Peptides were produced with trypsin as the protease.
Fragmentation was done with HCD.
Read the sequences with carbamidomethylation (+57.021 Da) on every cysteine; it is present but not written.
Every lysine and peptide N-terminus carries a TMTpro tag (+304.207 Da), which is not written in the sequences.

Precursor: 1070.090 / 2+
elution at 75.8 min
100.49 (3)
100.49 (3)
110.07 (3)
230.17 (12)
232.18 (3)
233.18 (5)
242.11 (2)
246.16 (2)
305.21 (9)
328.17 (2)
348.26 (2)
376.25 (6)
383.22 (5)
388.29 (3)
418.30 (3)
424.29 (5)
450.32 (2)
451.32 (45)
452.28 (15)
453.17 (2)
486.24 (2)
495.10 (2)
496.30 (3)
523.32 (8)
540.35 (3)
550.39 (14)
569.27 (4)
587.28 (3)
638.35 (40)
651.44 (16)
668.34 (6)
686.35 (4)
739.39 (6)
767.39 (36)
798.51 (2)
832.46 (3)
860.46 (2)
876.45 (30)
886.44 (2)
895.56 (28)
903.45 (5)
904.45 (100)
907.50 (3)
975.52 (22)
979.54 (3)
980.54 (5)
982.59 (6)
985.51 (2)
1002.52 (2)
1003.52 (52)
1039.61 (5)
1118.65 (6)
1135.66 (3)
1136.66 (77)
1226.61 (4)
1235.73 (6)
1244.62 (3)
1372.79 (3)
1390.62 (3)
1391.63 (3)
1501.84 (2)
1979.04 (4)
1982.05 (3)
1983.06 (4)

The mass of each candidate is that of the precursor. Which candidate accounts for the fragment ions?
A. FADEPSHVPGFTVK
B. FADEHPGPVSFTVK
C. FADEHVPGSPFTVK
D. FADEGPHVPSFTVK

Answer: C

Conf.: very strong, 99%
Peak identities:
110.07  imm. H
242.11  internal PGS
305.21  tag ion
424.29  a1
451.32  y1
452.28  b1
453.17  internal ADEH
486.24  internal PGSPF
523.32  b2
550.39  y2
587.28  internal PGSPFT
638.35  b3
651.44  y3
739.39  a4
767.39  b4
798.51  y4
876.45  a5
886.44  b5-H2O
895.56  y5
904.45  b5
975.52  a6
982.59  y6
985.51  b6-H2O
1003.52  b6
1039.61  y7
1118.65  y8-H2O
1136.66  y8
1226.61  b9-H2O
1235.73  y9
1244.62  b9
1372.79  y10
1501.84  y11